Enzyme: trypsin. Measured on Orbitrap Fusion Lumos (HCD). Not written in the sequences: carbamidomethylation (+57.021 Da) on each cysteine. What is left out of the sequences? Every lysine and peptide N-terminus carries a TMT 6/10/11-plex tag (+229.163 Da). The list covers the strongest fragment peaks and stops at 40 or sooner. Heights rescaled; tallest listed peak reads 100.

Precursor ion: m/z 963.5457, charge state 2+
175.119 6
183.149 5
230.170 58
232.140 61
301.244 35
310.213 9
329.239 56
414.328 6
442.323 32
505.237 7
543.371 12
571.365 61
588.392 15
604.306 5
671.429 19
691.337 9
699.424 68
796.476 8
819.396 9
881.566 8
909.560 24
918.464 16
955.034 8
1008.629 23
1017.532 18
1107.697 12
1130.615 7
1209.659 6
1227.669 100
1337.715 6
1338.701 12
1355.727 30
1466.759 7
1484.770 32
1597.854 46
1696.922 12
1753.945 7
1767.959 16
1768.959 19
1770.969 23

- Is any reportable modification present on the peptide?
  No, nothing to report.

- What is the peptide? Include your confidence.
  VLEQPIVVQSVGTDGR [firm]

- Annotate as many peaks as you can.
  175.119 [y1+] | 230.170 [cleaved tag] | 232.140 [y2+] | 301.244 [a1+] | 310.213 [int. PIV] | 329.239 [b1+] | 414.328 [a2+] | 442.323 [b2+] | 505.237 [y5+] | 543.371 [a3+] | 571.365 [b3+] | 604.306 [y6+] | 671.429 [a4+] | 691.337 [y7+] | 699.424 [b4+] | 796.476 [b5+] | 819.396 [y8+] | 881.566 [a6+] | 909.560 [b6+] | 918.464 [y9+] | 955.034 [precursor-NH3++] | 1008.629 [b7+] | 1017.532 [y10+] | 1107.697 [b8+] | 1130.615 [y11+] | 1209.659 [y12-H2O+] | 1227.669 [y12+] | 1337.715 [y13-H2O+] | 1338.701 [y13-NH3+] | 1355.727 [y13+] | 1466.759 [y14-H2O+] | 1484.770 [y14+] | 1597.854 [y15+]

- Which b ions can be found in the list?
  b1, b2, b3, b4, b5, b6, b7 and b8.

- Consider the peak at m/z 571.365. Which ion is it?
  Peak at m/z 571.365, assigned b3+: the first 3 residues (VLE), charge 1+.

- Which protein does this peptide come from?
  Large ribosomal subunit protein mL37 (Mrpl37, Q921S7), residues 335 to 350.

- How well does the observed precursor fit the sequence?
  Referenced to the computed m/z of 963.5465, the error is -0.8 ppm.